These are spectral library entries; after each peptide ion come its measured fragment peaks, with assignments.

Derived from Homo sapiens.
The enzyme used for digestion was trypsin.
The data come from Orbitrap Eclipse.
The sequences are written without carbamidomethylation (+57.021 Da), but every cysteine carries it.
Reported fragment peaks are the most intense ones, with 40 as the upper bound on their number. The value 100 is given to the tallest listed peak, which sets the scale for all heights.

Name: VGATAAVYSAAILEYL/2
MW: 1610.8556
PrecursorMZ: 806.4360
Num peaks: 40
120.080 18
132.101 12 y1+
136.075 100 Y immonium
181.512 23
243.134 15 internal LE
247.107 7
265.118 8
277.117 9
283.141 7
288.202 10
295.165 71 y2+
343.199 6 internal TAAV
372.187 9
406.197 9 y3-H2O+
453.246 11 b6-H2O+
471.256 18 b6+
481.751 11
497.801 18
498.297 8
517.193 10
552.316 9 b7-H2O+
570.325 12 b7+
599.352 17
634.318 10
733.384 7 b8+
735.396 10
762.417 11
863.427 8
873.451 10 b10-H2O+
891.460 10 b10+
897.536 13
944.487 19 b11-H2O+
948.491 14
962.495 47 b11+
976.516 7
994.596 22
1057.575 9 b12-H2O+
1075.575 23 b12+
1115.479 8
1278.535 10
ID confidence: very high

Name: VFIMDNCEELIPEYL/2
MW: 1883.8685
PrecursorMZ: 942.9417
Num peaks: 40
132.102 6 y1+
136.076 18 Y immonium
159.092 6
199.107 24 internal PE-CO
227.103 82 internal PE
247.144 6 b2+
295.165 46 y2+
360.230 4 b3+
362.172 5
390.166 41 internal PEY
406.197 7 y3-H2O+
503.251 6 y4-H2O+
521.261 100 y4+
634.345 4 y5+
646.249 4
703.317 5 b6-NH3+
720.339 4 b6+
761.265 5
779.239 5
875.291 5
880.374 5 b7+
892.320 6
988.387 5
991.391 5 b8-H2O+
1005.399 7
1007.403 4
1009.410 4 b8+
1039.388 4
1093.865 6
1094.199 6
1094.520 7
1104.455 4
1112.523 5
1120.467 6
1121.446 10
1138.451 23 b9+
1152.468 5
1234.519 6 b10-NH3+
1251.534 18 b10+
1364.620 4 b11+
ID confidence: very high